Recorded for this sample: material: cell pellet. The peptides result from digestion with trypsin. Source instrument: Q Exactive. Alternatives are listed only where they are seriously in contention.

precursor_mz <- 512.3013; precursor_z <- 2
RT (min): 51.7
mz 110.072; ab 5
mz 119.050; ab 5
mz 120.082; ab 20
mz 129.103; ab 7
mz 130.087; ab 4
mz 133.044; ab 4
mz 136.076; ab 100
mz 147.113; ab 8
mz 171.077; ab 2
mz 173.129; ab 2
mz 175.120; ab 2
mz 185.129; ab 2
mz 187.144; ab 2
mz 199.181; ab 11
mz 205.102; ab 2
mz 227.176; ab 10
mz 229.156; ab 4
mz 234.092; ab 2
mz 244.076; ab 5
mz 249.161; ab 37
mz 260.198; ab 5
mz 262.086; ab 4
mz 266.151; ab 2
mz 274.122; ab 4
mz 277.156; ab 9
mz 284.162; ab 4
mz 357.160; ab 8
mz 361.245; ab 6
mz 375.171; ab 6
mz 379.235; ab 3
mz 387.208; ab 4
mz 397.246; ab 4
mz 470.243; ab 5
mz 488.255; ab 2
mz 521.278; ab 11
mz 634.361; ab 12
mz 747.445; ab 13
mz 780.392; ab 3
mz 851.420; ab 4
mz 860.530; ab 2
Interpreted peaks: y1 (147.113), y2 (260.198), y3 (361.245), y4 (521.278), y5 (634.361), y6 (747.445), y7 (860.530), b2 (277.156), y1-H2O (129.103), y1-NH3 (130.087), a2 (249.161), internal-LI-CO (199.181), internal-LI (227.176), internal-C(+57.02)T-CO (234.092), internal-C(+57.02)T-H2O (244.076), internal-C(+57.02)T (262.086), internal-LC(+57.02) (274.122), internal-LC(+57.02)T-H2O (357.160), internal-LC(+57.02)T (375.171), internal-ILC(+57.02) (387.208), internal-ILC(+57.02)T (488.255), immonium C(cam) (133.044), immonium Y (136.076)
Interpretation: YLILC(+57.02)TIK
Probability correct: 99%
PTMs: carbamidomethylation on C5 | Monoisotopic mass: 1022.5834 Da | Intensity explained: 79% | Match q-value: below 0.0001 | Source protein: FG-GAP repeat protein (FUT82_11210, A0A0B7GQC8) | Location: 125-132 | Order not shown by the fragments: none